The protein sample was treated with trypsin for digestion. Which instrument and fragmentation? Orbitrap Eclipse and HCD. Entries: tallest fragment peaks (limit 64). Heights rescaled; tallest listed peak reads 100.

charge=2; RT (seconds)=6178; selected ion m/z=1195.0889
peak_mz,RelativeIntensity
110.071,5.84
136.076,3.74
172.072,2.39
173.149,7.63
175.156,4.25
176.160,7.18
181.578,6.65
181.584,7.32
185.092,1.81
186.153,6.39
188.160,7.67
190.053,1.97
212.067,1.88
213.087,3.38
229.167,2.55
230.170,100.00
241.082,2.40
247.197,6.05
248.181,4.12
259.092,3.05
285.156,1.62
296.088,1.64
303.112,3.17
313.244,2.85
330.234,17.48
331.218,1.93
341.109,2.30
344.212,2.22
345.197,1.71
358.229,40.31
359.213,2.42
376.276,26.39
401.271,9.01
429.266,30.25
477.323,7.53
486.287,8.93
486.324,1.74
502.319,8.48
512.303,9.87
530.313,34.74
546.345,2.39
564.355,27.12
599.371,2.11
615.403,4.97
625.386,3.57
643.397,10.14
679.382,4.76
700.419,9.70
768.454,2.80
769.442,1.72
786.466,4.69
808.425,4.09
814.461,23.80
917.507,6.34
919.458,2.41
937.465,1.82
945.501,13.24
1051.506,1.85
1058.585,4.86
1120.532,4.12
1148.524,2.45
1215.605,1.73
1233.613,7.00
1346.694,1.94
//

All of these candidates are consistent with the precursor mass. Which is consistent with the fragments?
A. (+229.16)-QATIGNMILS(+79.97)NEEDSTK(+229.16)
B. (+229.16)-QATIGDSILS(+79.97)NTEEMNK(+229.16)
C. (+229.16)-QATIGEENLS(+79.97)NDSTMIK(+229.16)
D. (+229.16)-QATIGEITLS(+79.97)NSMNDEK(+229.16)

(A)

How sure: confident
Identified fragments:
ion	m/z
internal GN	172.072
whole tag	230.170
internal EE-H2O	241.082
internal EE	259.092
internal IGN	285.156
internal GNM	303.112
a(1)	330.234
b(1)	358.229
y(1)	376.276
a(2)	401.271
b(2)	429.266
y(2)	477.323
a(3)	502.319
b(3)-H2O	512.303
b(3)	530.313
y(3)-H2O	546.345
y(3)	564.355
a(4)	615.403
b(4)-H2O	625.386
b(4)	643.397
y(4)	679.382
b(5)	700.419
a(6)	786.466
y(5)	808.425
b(6)	814.461
a(7)	917.507
y(6)-H2O	919.458
y(6)	937.465
b(7)	945.501
y(7)	1051.506
b(8)	1058.585
y(8)-H3PO4	1120.532
y(9)-H3PO4	1233.613
y(10)-H3PO4	1346.694